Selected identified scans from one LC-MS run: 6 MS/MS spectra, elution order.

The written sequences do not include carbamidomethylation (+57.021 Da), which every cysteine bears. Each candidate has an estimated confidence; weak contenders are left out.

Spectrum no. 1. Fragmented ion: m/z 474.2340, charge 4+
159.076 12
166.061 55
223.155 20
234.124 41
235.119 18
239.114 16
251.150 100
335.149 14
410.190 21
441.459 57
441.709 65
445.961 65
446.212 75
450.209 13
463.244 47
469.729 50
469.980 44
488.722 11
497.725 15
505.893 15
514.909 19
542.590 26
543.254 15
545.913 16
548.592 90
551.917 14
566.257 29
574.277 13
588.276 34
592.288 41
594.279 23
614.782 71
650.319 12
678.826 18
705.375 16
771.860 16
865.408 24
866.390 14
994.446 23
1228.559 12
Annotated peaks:
  463.24 y3 +CRK
  592.29 y4 +E
  705.38 y5 +L
  865.41 y6 +C
  994.45 y7 +E
  497.73 y7^2
  566.26 y8^2 +H
  1228.56 y9 +P
  614.78 y9^2
  410.19 y9^3
  678.83 y10^2 +K
  771.86 y12^2 +GE
  514.91 y12^3
  548.59 y13^3 +T
  594.28 y14^3 +H
  445.96 y14^4
  251.15 b2 +IH
  446.21 y3-NH3
  574.28 y4-H2O
  488.72 y7-H2O^2
  223.16 a2
  469.73 p-H2O^4
  469.98 p-NH3^4
  159.08 internal TG
  235.12 internal PH
  239.11 internal HT
Proposed sequence: IHTGEKPHECLECRK, very strong
Matched intensity: 69%; Bonds covered: 11 of 14; Order not fixed by the main ion series: G4-E5, C13-K15

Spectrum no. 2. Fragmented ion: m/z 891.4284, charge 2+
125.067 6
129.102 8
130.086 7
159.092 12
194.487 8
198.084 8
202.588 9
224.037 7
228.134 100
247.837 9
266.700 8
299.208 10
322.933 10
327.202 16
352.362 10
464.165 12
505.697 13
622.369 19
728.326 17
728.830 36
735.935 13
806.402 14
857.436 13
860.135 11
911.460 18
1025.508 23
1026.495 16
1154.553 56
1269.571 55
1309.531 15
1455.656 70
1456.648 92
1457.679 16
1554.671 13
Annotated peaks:
  622.37 y5
  911.46 y8 +SSD
  1025.51 y9 +N
  1154.55 y10 +E
  1269.57 y11 +D
  1455.66 y12 +W
  728.33 y12^2
  228.13 b3 +GGL
  327.20 b4 +V
  129.10 y1-H2O
  130.09 y1-NH3
  299.21 a4
  159.09 immonium W
  1456.65 y12 M+1
Proposed sequence: GGLVWDENSSDGRYVK, strong
Matched intensity: 67%; Bonds covered: 7 of 15; Order not fixed by the main ion series: G1-L3, S9-D11, G12-K16

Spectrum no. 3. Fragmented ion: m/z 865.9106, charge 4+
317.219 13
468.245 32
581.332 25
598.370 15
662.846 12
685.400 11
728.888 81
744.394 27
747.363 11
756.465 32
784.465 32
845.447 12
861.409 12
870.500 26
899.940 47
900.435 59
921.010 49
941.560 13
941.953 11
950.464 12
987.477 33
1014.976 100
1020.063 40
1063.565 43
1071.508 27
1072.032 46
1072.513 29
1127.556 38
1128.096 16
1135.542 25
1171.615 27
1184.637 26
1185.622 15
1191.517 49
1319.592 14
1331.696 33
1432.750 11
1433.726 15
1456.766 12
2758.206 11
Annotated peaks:
  468.25 y4
  581.33 y5 +L
  744.39 y6 +Y
  987.48 y8 +NE
  1191.52 y10 +GM[Oxidation]
  1319.59 y11 +Q
  662.85 b11^2
  899.94 b15^2
  950.46 b16^2 +T
  1014.98 b17^2 +E
  1071.51 b18^2 +L
  1135.54 b19^2 +Q
  941.95 b16-NH3^2
  861.41 p-H2O^4
  900.44 b15^2 M+1
Proposed sequence: AIERLLDRNQDETEDTELQGM[Oxidation]NEYLSSFK, strong
Matched intensity: 42%; Bonds covered: 10 of 28; Order not fixed by the main ion series: A1-D11, E12-D15, G20-M21, N22-E23, S26-K29

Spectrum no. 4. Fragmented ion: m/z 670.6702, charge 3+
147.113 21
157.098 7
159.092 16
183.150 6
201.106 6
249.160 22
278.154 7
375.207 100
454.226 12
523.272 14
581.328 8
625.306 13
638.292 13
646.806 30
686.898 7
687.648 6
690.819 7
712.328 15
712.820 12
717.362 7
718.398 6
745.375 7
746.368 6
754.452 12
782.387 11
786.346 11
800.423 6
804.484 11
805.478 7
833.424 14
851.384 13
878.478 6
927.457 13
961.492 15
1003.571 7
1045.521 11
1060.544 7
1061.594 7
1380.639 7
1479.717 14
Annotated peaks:
  147.11 y1 +K
  278.15 y2 +M
  375.21 y3 +P
  718.40 y6 +MLV
  833.42 y7 +D
  961.49 y8 +Q
  1060.54 y9 +V
  927.46 y15^2
  157.10 b1 +[Carbamyl]-L
  851.38 b6
  646.81 b10^2
  712.33 b11^2 +M
  638.29 b10-NH3^2
Proposed sequence: [Carbamyl]-LYEQHHVVQDMLVPMK, very strong
Matched intensity: 50%; Bonds covered: 10 of 15; Order not fixed by the main ion series: Y2-H6, L12-V13

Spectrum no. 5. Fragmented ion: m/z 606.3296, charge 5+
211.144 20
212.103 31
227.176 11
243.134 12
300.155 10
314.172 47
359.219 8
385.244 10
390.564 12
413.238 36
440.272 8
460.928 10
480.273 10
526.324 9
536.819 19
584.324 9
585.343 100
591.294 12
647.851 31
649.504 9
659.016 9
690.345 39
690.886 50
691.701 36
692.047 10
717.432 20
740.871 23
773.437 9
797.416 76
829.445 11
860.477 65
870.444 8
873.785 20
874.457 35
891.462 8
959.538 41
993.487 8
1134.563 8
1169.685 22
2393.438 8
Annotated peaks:
  440.27 y3 +HRK
  773.44 y6 +SVF
  860.48 y7 +S
  959.54 y8 +V
  480.27 y8^2
  536.82 y9^2 +L
  1169.69 y10 +P
  585.34 y10^2
  390.56 y10^3
  690.89 y12^2 +PN
  460.93 y12^3
  659.02 y17^3
  314.17 b3 +LAE
  413.24 b4 +V
  526.32 b5 +L
  385.24 a4
  211.14 internal PL
  212.10 internal PN
  243.13 internal LE
  300.16 internal AEV
Proposed sequence: LAEVLEAVMPHLDQTPNPLVSSVFHRK, strong
Matched intensity: 58%; Bonds covered: 11 of 26; Order not fixed by the main ion series: L1-E3, E6-P10, H11-T15, P16-N17, S22-F24, H25-K27

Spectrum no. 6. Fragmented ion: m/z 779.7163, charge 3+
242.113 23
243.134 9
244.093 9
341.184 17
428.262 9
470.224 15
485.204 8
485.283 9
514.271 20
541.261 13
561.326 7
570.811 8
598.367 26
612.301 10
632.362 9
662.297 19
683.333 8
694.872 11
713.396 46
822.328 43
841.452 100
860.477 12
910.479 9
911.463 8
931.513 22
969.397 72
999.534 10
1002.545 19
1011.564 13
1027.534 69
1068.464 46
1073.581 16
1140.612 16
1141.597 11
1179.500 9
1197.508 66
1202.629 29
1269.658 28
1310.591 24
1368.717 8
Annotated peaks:
  662.30 y5
  822.33 y6 +C
  969.40 y7 +F
  485.20 y7^2
  1068.46 y8 +V
  1197.51 y9 +E
  1310.59 y10 +L
  428.26 b4
  485.28 b5 +G
  598.37 b6 +I
  713.40 b7 +D
  841.45 b8 +Q
  1027.53 b9 +W
  514.27 b9^2
  1140.61 b10 +L
  570.81 b10^2
  1269.66 b11 +E
  1368.72 b12 +V
  1179.50 y9-H2O
  999.53 a9
  243.13 internal LE
  244.09 internal DQ
Proposed sequence: RSIAGIDQWLEVFCEQEEK, strong
Matched intensity: 72%; Bonds covered: 11 of 18; Order not fixed by the main ion series: R1-A4, E15-K19

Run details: Source species: Homo sapiens. Sample conditions: strain: U2OS; treatment: hydroxyurea; time: 2 h; extract: His10-SUMO-2 conjugate purification (denaturing). Enzymatic digestion was performed using trypsin. The data were collected using HCD fragmentation.